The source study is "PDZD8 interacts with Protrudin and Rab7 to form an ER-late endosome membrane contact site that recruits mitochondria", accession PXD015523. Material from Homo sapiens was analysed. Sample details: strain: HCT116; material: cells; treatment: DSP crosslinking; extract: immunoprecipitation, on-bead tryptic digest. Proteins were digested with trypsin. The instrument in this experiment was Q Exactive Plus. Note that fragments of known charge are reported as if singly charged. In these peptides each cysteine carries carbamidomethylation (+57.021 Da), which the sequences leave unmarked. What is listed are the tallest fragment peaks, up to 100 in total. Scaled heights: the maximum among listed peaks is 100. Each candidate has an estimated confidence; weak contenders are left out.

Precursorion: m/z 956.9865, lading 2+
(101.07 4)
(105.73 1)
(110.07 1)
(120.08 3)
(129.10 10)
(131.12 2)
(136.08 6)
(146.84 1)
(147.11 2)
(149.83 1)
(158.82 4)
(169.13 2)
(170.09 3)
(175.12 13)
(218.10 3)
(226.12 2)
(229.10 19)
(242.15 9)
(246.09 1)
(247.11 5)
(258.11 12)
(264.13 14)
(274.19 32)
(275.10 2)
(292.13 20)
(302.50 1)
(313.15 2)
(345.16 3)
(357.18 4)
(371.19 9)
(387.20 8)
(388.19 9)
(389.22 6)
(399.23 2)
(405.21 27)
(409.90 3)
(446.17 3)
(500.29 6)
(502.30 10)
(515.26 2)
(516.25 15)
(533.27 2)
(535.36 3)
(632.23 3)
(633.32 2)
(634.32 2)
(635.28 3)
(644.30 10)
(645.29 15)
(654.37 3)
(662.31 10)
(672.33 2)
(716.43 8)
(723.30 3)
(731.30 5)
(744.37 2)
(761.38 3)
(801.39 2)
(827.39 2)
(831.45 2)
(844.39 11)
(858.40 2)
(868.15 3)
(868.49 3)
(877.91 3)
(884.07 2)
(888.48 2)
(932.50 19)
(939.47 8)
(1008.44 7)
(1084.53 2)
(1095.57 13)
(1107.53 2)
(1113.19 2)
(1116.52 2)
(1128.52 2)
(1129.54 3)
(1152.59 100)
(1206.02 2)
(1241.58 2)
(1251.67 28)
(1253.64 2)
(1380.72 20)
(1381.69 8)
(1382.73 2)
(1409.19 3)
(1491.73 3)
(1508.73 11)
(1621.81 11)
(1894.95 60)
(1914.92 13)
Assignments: 175.12 y1+, 274.19 y2+, 389.22 y3+, 502.30 y4+, 716.43 y6+, 831.45 y7+, 932.50 y8+, 1095.57 y9+, 1152.59 y10+, 1251.67 y11+, 1380.72 y12+, 292.13 b2+, 405.21 b3+, 533.27 b4+, 662.31 b5+, 761.38 b6+, 1491.73 y13-NH3+, 275.10 b2-NH3+, 387.20 b3-H2O+, 388.19 b3-NH3+, 515.26 b4-H2O+, 516.25 b4-NH3+, 644.30 b5-H2O+, 645.29 b5-NH3+, 744.37 b6-NH3+, 801.39 b7-NH3+, 101.07 a1+, 264.13 a2+, 634.32 a5+, 242.15 internal LQ, 258.11 internal QE, 357.18 internal QEV, 371.19 internal LQE, 136.08 Imm-Y
Assignment: QYLQEVGYTDTILDVR - 99%
Calculated mass: 1911.9578 Da
Mass error: +0.3 ppm
Explained intensity: 62%
Bond coverage: 13 of 15
Protein match: Striatin-3 (STRN3, Q13033)
Protein positions: 181-196
Observed mass: 1911.958 Da
Residues the ladder does not order: Q1-Y2, T11-I12